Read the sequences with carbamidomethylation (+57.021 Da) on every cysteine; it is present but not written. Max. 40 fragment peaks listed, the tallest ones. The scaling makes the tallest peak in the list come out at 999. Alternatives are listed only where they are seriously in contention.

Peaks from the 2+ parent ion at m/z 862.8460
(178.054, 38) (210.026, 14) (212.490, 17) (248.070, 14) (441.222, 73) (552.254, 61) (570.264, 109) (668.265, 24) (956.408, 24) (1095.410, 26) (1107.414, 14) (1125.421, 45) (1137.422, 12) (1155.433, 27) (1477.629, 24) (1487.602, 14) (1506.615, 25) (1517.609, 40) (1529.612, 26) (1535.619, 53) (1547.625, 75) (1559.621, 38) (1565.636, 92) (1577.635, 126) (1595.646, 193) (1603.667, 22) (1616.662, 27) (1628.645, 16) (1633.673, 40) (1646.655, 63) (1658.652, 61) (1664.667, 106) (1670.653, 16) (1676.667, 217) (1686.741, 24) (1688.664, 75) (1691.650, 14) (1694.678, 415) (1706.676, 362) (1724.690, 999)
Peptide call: SCPSVSIPSSDEHRE with a calcium ion in place of two protons (+37.947 Da); the site is not settled
Estimated confidence: 0.30
Next best: something else (confidence 0.70)
Precursor neutral mass: 1723.677 Da
Peak labels:
- y3, 441.22
- y4, 570.26
- y13, 1477.63
- b2, 248.07
- b11, 1155.43
- b14, 1577.64
- y4-H2O, 552.25
- b11-H2O, 1137.42
- b14-H2O, 1559.62
- precursor, 1724.69

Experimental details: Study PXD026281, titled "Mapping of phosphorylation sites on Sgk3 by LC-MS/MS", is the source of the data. Sample source (organism): Homo sapiens. Cleavage enzyme: Glu-C. Acquisition was done on Q Exactive. These are deconvoluted peaks, so an ion of higher charge, the precursor included, can appear at its 1+ m/z.